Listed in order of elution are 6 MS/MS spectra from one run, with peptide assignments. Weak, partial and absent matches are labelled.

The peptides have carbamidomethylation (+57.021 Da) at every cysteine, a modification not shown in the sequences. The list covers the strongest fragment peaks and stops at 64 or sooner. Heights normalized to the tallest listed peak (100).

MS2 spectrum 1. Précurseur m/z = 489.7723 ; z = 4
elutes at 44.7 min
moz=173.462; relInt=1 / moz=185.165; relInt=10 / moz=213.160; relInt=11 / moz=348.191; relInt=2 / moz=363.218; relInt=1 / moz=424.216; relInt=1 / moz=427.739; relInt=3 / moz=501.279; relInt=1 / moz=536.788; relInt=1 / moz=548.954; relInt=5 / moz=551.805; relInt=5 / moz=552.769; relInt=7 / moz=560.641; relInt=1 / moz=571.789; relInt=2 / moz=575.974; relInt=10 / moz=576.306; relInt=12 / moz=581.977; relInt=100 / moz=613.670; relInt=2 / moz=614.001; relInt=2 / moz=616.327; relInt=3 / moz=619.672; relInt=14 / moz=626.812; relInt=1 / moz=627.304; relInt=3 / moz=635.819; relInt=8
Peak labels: 581.977 -> y(14)^3+; 619.672 -> y(15)^3+; 213.160 -> b(2); 185.165 -> a(2); 551.805 -> y(9)^2+; 548.954 -> y(13)^3+; 616.327 -> y(10)^2+; 427.739 -> b(7)^2+; 501.279 -> y(8)^2+; 363.218 -> b(6)^2+
Plausible peptides:
1) VLVRQEETQRPVQM(+15.99)VK: 90%
Chemical formula: C83H146N26O26S
Species: Mus musculus
Stretches of unproven order: R4-E6, Q9-K16

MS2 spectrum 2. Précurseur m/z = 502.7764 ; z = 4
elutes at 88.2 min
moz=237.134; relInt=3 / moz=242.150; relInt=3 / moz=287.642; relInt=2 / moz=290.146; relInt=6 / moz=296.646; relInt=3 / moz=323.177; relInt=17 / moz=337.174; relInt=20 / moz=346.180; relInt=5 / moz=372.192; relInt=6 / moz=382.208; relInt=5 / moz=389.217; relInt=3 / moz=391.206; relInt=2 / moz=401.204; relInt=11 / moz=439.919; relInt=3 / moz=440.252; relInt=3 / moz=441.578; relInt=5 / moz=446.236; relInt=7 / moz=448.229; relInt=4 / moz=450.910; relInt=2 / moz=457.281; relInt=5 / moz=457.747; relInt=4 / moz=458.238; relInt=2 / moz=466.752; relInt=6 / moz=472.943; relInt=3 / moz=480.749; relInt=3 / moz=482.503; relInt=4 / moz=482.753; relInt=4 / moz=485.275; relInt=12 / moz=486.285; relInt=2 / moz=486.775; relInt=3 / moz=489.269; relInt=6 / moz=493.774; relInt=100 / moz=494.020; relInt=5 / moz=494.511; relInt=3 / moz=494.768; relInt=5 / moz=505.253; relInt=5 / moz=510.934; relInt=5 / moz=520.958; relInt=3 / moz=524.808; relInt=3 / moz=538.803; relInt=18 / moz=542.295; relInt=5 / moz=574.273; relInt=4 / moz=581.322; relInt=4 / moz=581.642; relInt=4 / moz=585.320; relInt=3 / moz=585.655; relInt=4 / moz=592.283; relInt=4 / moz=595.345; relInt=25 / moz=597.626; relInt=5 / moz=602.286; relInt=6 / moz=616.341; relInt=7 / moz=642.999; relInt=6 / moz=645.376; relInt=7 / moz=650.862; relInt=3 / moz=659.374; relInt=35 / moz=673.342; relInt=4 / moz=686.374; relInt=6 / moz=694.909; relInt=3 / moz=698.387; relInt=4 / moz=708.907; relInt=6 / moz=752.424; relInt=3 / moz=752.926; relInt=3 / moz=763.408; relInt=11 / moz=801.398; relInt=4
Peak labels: 659.374 -> y(11)^2+; 595.345 -> y(10)^2+; 337.174 -> b(8)-H2O^2+; 538.803 -> y(9)^2+; 401.204 -> b(9)-H2O^2+; 489.269 -> y(8)^2+; 708.907 -> y(12)^2+; 686.374 -> y(6); 466.752 -> b(10)^2+; 346.180 -> b(8)^2+; 505.253 -> b(6); 441.578 -> b(13)^3+; 574.273 -> b(7)-H2O; 457.747 -> b(10)-H2O^2+; 592.283 -> b(7); 673.342 -> b(8)-H2O; 448.229 -> b(5); 801.398 -> b(9)-H2O; 389.217 -> internal YKP; 650.862 -> y(11)-NH3^2+; 752.926 -> y(13)^2+ isotope; 237.134 -> b(2); 752.424 -> y(13)^2+; 440.252 -> internal KPVD; 439.919 -> y(11)^3+; 520.958 -> y(14)^3+; 472.943 -> y(12)^3+; 296.646 -> b(7)^2+; 242.150 -> internal QI; 287.642 -> b(7)-H2O^2+; 391.206 -> b(4); 458.238 -> b(10)-NH3^2+
Plausible peptides:
1) HVPGGGSVQIVYKPVDLS(+27.99)K: 80%

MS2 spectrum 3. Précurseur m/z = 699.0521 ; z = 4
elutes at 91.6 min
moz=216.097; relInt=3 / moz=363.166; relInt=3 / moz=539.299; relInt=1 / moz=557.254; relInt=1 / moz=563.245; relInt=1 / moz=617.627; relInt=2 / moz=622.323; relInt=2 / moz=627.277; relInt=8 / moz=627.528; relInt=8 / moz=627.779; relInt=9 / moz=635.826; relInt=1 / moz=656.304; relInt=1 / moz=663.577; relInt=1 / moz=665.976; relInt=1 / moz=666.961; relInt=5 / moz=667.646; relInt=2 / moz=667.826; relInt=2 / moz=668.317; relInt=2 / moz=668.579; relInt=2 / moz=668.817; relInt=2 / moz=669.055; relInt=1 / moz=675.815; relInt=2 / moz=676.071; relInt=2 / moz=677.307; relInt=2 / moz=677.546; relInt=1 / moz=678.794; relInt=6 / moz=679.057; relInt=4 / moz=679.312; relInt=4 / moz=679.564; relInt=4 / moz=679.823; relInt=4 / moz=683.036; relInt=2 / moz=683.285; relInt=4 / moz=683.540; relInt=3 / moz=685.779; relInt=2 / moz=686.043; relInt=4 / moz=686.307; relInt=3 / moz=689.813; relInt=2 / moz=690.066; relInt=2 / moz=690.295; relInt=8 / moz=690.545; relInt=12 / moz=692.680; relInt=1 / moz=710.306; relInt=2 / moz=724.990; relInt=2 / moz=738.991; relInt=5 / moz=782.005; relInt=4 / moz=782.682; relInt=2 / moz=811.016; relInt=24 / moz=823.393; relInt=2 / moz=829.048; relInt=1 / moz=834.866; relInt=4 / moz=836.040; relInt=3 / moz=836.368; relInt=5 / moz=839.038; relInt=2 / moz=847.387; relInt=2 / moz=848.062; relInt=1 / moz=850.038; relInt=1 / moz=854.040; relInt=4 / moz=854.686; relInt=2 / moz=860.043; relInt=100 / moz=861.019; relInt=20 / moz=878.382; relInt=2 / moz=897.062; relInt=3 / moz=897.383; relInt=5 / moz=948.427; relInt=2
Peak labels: 860.043 -> y(21)^3+; 811.016 -> y(20)^3+; 738.991 -> y(18)^3+; 666.961 -> y(16)^3+; 834.866 -> y(13)^2+; 782.005 -> y(19)^3+; 216.097 -> b(2); 363.166 -> b(3); 878.382 -> y(14)^2+; 668.817 -> b(12)^2+ isotope; 668.317 -> b(12)^2+; 563.245 -> b(10)^2+
Plausible peptides:
1) SQFSESESRSPLEEESHSTW(+31.99)M(+15.99)FK: 30%

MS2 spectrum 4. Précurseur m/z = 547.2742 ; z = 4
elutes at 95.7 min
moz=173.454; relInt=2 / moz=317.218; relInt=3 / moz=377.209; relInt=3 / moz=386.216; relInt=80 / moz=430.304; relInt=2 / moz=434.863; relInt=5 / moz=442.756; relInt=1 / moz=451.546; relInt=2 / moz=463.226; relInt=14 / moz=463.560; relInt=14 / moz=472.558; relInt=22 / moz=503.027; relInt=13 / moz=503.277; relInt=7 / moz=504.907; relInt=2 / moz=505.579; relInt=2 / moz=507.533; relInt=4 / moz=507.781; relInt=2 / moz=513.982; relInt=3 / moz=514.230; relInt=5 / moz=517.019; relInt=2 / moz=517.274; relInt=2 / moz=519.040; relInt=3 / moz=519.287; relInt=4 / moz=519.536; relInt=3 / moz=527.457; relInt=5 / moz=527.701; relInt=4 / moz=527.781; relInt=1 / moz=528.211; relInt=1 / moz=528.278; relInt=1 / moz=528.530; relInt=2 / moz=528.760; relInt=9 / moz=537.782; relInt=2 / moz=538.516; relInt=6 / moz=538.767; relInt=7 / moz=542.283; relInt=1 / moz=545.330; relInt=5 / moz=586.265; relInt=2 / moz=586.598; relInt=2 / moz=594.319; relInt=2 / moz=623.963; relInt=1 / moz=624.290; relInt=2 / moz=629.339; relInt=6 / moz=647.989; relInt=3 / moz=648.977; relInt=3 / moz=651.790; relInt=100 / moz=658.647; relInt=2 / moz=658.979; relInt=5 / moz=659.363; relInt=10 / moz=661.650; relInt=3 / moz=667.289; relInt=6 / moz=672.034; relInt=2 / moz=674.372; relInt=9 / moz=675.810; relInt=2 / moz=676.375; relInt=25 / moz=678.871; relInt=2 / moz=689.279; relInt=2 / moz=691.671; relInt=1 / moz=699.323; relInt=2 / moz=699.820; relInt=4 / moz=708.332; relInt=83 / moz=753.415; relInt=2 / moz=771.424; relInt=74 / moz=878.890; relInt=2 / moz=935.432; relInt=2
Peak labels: 651.790 -> b(10)^2+; 708.332 -> b(11)^2+; 386.216 -> y(7)^2+; 771.424 -> y(7); 472.558 -> b(11)^3+; 674.372 -> y(6); 434.863 -> b(10)^3+; 545.330 -> y(5); 699.820 -> b(11)-NH3^2+; 317.218 -> y(3); 647.989 -> y(16)^3+; 377.209 -> y(7)-H2O^2+; 661.650 -> b(16)^3+; 878.890 -> b(14)^2+; 430.304 -> y(4); 504.907 -> b(12)^3+; 586.598 -> b(14)^3+ isotope; 753.415 -> y(7)-H2O; 699.323 -> b(11)-H2O^2+; 935.432 -> b(15)^2+; 586.265 -> b(14)^3+; 691.671 -> y(17)^3+; 442.756 -> y(8)^2+; 623.963 -> b(15)^3+
Plausible peptides:
1) LMEREERENN(+0.98)LPEDILGK: 60%
2) LMEREEREN(+0.98)NLPEDILGK: 35%
The fragments leave the site open.
Species: Mus musculus

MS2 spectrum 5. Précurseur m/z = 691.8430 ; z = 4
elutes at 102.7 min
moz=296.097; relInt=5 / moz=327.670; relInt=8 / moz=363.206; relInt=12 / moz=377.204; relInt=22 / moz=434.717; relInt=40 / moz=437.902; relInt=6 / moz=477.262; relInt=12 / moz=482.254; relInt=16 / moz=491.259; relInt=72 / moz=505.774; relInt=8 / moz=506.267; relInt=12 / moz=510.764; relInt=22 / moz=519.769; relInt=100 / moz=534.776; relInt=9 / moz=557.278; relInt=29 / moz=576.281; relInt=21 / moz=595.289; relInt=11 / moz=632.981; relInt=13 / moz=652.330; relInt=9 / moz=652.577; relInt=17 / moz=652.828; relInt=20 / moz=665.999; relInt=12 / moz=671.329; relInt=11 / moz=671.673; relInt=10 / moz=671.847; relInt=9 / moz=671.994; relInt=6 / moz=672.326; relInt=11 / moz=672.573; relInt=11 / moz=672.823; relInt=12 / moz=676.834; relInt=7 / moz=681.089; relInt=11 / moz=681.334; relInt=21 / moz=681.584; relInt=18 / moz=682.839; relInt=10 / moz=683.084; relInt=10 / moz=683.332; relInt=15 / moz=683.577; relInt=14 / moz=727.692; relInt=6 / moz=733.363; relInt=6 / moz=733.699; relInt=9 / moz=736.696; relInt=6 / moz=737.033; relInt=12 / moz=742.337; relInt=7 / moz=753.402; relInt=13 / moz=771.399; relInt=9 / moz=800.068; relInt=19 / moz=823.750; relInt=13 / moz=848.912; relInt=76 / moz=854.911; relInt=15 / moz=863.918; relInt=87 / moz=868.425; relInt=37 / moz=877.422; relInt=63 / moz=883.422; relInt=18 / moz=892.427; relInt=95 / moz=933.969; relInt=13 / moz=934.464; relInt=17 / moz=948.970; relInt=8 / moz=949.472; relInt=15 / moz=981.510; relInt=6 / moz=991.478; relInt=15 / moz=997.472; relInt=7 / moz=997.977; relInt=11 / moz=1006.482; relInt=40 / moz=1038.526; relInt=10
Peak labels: 892.427 -> y(14)^2+; 848.912 -> y(13)^2+; 491.259 -> b(10)^2+; 434.717 -> b(9)^2+; 1006.482 -> y(16)^2+; 868.425 -> b(9); 557.278 -> b(6); 377.204 -> b(8)^2+; 883.422 -> y(14)-H2O^2+; 949.472 -> y(15)^2+ isotope; 753.402 -> b(8); 632.981 -> y(15)^3+; 737.033 -> y(18)^3+ isotope; 595.289 -> y(14)^3+; 997.977 -> y(16)-NH3^2+; 671.329 -> y(16)^3+; 534.776 -> b(11)^2+; 327.670 -> b(7)^2+; 948.970 -> y(15)^2+; 997.472 -> y(16)-H2O^2+; 736.696 -> y(18)^3+; 981.510 -> b(10)
Plausible peptides:
1) RQASGGPVDISPEYQQDLDRELYK: 40%

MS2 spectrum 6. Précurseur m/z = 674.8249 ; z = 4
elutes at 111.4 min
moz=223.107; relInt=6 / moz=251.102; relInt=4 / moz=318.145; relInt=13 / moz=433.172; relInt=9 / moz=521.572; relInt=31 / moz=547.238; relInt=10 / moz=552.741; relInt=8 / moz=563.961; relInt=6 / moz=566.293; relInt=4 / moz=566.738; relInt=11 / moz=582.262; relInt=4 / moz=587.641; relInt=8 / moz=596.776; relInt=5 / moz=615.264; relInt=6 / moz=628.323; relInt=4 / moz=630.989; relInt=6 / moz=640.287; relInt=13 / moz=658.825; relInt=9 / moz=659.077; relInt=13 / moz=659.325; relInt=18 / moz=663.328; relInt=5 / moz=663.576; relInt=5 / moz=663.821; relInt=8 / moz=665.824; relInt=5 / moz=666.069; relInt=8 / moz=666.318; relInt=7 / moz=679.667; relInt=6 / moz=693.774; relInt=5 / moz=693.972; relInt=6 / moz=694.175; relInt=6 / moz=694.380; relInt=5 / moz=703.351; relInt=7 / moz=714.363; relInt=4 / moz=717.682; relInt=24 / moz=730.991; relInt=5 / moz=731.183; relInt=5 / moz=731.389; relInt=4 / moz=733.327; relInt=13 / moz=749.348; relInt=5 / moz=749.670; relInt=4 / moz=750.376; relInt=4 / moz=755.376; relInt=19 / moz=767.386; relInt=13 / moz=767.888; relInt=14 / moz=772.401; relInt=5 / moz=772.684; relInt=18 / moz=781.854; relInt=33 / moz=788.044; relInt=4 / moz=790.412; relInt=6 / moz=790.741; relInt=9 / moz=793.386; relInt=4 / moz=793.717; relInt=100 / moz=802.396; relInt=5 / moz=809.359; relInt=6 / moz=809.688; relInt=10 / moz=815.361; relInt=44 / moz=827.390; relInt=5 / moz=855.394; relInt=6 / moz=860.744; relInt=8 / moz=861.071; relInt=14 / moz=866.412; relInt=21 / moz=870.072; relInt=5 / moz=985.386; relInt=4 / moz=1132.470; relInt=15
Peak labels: 793.717 -> y(19)^3+; 717.682 -> y(17)^3+; 866.412 -> y(20)^3+; 755.376 -> y(18)^3+; 659.325 -> p-CH4SO^4+ 2nd isotope; 767.888 -> y(12)^2+ isotope; 659.077 -> p-CH4SO^4+ isotope; 767.386 -> y(12)^2+; 318.145 -> b(2); 433.172 -> b(3); 658.825 -> p-CH4SO^4+; 587.641 -> y(14)^3+; 703.351 -> y(5); 563.961 -> y(13)^3+; 679.667 -> y(16)^3+; 749.348 -> b(18)^3+; 582.262 -> b(9)^2+; 566.293 -> y(4)
Plausible peptides:
1) VW(+31.99)DLNM(+15.99)EARPIETYQVHDYLR: 90%
Chemical formula: C119H178N32O38S
Species: Mus musculus
Stretches of unproven order: M6-E7, P10-V16, Y19-R21

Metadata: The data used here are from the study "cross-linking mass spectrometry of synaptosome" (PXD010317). Sample source (organism): Mus musculus. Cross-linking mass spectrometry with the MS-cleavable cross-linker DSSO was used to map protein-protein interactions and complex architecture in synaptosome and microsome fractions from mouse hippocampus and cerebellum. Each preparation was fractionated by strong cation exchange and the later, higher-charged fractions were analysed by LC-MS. Recorded for this sample: run type: fraction series; strain: C57BL/6; material: hippocampus; extract: synaptosome fraction; treatment: DSSO cross-linking; fraction: SCX fraction 18. Protein cleavage by trypsin. Mass spectrometer LTQ Orbitrap Elite, fragmentation CID.